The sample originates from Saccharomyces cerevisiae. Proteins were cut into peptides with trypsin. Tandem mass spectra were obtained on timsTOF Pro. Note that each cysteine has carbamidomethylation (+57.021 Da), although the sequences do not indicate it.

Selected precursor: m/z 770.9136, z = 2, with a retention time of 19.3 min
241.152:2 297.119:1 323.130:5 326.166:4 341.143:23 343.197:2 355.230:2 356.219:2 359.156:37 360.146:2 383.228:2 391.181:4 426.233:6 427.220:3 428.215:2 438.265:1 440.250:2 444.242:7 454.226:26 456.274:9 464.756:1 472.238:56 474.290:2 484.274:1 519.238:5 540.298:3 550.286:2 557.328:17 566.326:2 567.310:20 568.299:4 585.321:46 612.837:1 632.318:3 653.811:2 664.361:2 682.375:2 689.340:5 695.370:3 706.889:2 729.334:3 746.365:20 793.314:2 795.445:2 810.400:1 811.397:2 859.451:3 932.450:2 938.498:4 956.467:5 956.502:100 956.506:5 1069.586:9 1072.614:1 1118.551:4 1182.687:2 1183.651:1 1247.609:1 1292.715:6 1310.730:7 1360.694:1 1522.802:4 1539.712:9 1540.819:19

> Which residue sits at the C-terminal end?
Residue: lysine (K).

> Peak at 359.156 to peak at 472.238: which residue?
The two peaks differ by 113.082; this matches leucine or isoleucine (L/I), residue mass 113.084.

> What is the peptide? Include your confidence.
ETQLLPIGGLQEDK
P(correct): 99%

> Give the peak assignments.
472.238 [b4], 585.321 [b5], 359.156 [b3], 454.226 [b4-H2O], 341.143 [b3-H2O], 746.365 [y7], 567.310 [b5-H2O], 1540.819 [p], 557.328 [a5], 1069.586 [y10], 1310.730 [y12], 444.242 [a4], 1292.715 [y12-H2O], 519.238 [y4], 689.340 [y6], 956.506 [y9], 568.299 [b5-NH3], 938.498 [y9-H2O], 391.181 [y3], 859.451 [y8], 632.318 [y5], 729.334 [y7-NH3], 566.326 [PIGGLQ internal], 343.197 [TQL internal], 682.375 [b6], 355.230 [QLL internal], 664.361 [b6-H2O], 428.215 [GLQE internal]

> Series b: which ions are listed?
b3, b4, b5 and b6.

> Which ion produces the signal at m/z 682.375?
What appears at m/z 682.375 is b6, namely the first 6 residues (ETQLLP), charge 1+.

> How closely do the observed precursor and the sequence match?
m/z calculated: 770.9145. Resulting error: -1.2 ppm.

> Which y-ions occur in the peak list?
y3, y4, y5, y6, y7, y8, y9, y10 and y12.